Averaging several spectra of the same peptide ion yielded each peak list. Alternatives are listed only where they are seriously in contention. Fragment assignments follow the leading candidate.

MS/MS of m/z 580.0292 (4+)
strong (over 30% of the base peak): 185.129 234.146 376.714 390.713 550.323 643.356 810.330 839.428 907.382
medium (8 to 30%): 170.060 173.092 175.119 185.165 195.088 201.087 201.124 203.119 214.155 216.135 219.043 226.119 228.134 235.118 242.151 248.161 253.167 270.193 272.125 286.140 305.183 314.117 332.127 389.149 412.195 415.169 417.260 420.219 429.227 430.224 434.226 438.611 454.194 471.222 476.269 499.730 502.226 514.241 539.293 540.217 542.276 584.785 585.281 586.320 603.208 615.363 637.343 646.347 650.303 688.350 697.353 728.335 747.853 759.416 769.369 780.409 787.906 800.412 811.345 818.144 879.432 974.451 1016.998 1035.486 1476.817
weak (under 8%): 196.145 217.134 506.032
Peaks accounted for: 228.134 = int. GIG; 248.161 = y_2; 253.167 = b_2-NH3; 270.193 = b_2; 305.183 = y_3; 332.127 = int. C(cm)GI; 389.149 = int. C(cm)GIG; 390.713 = b_6(2+); 417.260 = b_3; 434.226 = y_4; 471.222 = b_7(2+); 499.730 = b_8(2+); 584.785 = b_10(2+); 585.281 = b_10(2+) 13C; 615.363 = a_5; 643.356 = b_5; 650.303 = y_6; 780.409 = b_6; 1035.486 = b_18(2+)
Proposed sequence: IRFPEHC(cm)GIGIKPC(cm)SEEGTK
Probability: 99%
PTMs: carboxymethylation on C7 and carboxymethylation on C14
Share of listed intensity explained: 32%
Protein: Isocitrate dehydrogenase [NADP] (icd, P08200)
Residues: 188-207
Protein's organism: Escherichia coli

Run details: The analysed material came from Escherichia coli. Precursor fragmentation: HCD.